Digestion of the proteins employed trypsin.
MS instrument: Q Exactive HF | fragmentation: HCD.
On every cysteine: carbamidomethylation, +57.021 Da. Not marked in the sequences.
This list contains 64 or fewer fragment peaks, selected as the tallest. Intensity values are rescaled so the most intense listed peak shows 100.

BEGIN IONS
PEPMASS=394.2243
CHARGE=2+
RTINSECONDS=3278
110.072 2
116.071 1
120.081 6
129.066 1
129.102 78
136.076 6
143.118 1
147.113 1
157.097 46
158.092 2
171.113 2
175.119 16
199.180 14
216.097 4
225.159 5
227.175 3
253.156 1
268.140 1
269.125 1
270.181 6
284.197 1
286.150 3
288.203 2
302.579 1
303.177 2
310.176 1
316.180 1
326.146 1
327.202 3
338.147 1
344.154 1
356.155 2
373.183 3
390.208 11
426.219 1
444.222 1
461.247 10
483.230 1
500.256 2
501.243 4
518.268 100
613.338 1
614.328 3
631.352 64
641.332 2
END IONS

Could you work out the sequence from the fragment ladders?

Precursor (2+) at m/z 394.2243: neutral mass 786.434 Da.

y ladder, read from the C-terminal end, beginning with water plus a proton (19.018):
y1 175.119: +156.101 = R
y2 303.177: +128.058 = Q
y3 390.208: +87.031 = S
y4 461.247: +71.039 = A
y5 518.268: +57.021 = G
y6 631.352: +113.084 = L/I
Last y -> MH+ (whole peptide): 156.09 = a gap that could be R, or G + V

b ions, from the N-terminus, starting at a proton (1.007):
b? 157.097: +156.090 = a gap that could be R, or G + V
b? 270.181: +113.084 = L/I
b? 327.202: +57.021 = G

Putting the steps together: {156.090}LGASQR. This is not a full sequence. L is written for L/I.

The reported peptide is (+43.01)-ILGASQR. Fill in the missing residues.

(+43.01)-I weighs 156.090, for the gap of 156.090.
The whole peptide comes to 786.435 Da, against 786.434 measured.

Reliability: strong
Marked peaks: int(GA) 129.07; a1 129.10; int(LG-CO) 143.12; b1 157.10; y1-NH3 158.09; int(LG) 171.11; y1 175.12; int(SQ) 216.10; b2 270.18; y2-NH3 286.15; y2 303.18; y6 2+ 316.18; b3 327.20; int(GASQ) 344.15; y3-NH3 373.18; y3 390.21; y4-NH3 444.22; y4 461.25; y5-H2O 500.26; y5-NH3 501.24; y5 518.27; y6-NH3 614.33; y6 631.35